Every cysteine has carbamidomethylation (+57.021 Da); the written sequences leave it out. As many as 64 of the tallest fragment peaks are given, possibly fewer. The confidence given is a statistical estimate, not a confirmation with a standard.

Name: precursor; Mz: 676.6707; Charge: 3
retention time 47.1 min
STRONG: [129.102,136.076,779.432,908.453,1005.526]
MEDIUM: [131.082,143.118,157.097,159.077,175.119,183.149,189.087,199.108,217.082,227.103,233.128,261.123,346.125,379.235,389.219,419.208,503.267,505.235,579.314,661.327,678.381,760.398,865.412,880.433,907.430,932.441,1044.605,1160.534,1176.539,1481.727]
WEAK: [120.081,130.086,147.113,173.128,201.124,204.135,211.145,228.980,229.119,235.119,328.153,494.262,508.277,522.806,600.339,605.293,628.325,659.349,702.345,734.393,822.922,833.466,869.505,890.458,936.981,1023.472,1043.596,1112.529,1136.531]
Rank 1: SAPYKPESYPETVAE[Methyl]AFK (less likely, 30%)
Explained peaks: 120.08 is imm. F, 129.10 is y1-18, 130.09 is y1-17, 131.08 is a2, 136.08 is imm. Y, 147.11 is y1, 159.08 is b2, 328.15 is internal PET, 389.22 is internal PYK, 494.26 is y9-18^2, 503.27 is y9^2, 508.28 is y4, 579.31 is y5, 678.38 is y6, 702.35 is internal PYKPES, 779.43 is y7, 890.46 is y8-18, 932.44 is b17-18^2, 1005.53 is y9, 1023.47 is b9, 1481.73 is y13

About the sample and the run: Sample details: organism: Metallosphaera javensis; material: whole cells; treatment: none (host monoculture). The sample was digested using trypsin. Mass spectrometer Orbitrap Exploris 480, fragmentation HCD.